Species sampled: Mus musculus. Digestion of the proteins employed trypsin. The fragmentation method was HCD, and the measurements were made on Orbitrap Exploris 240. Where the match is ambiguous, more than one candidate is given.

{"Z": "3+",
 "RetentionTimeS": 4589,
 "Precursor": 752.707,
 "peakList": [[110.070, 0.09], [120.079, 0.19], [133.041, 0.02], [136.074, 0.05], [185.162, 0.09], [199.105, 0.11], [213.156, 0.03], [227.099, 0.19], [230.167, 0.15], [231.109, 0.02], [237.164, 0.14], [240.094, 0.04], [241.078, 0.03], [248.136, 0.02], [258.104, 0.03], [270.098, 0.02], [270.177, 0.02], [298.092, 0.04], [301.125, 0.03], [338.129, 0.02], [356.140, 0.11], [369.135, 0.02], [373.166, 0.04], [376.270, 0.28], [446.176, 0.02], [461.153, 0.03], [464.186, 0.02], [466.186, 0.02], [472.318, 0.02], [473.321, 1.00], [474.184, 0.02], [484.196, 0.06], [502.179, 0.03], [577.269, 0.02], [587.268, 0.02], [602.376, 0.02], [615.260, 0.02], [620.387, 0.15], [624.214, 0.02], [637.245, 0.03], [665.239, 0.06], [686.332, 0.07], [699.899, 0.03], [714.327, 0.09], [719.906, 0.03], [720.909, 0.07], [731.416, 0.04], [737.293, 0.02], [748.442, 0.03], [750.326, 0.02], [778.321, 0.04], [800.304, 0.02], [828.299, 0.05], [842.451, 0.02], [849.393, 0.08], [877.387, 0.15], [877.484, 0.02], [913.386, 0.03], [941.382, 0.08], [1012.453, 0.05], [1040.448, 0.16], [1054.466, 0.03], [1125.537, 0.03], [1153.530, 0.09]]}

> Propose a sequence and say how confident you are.
1) VLGFC[Carbamidomethyl]HYYLPEEQFPK[TMT6plex] (prob. 99%)

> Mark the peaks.
376.270 (y1+ +K[TMT6plex]), 473.321 (y2+ +P), 237.164 (y2++), 620.387 (y3+ +F), 748.442 (y4+ +Q), 877.484 (y5+ +E), 213.156 (b2+ +VL), 270.177 (b3+ +G), 577.269 (b5+ +FC[Carbamidomethyl]), 714.327 (b6+ +H), 877.387 (b7+ +Y), 1040.448 (b8+ +Y), 1153.530 (b9+ +L), 602.376 (y3-H2O+), 731.416 (y4-NH3+), 185.162 (a2+), 686.332 (a6+), 849.393 (a7+), 1012.453 (a8+), 1125.537 (a9+), 199.105 (int PE-CO), 227.099 (int PE), 240.094 (int EQ-H2O), 258.104 (int EQ), 270.098 (int C[Carbamidomethyl]H-CO), 298.092 (int C[Carbamidomethyl]H), 301.125 (int HY), 338.129 (int PEE-H2O), 356.140 (int PEE), 461.153 (int C[Carbamidomethyl]HY), 464.186 (int HYY), 484.196 (int PEEQ), 502.179 (int GFC[Carbamidomethyl]H), 624.214 (int C[Carbamidomethyl]HYY), 110.070 (imm(H)), 120.079 (imm(F)), 133.041 (imm(C(cam))), 136.074 (imm(Y)), 230.167 (intact tag)

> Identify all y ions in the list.
y1, y2, y3, y4 and y5.

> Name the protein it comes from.
Sodium/potassium-transporting ATPase subunit alpha-3 (Atp1a3, Q6PIC6), residues 542 to 557.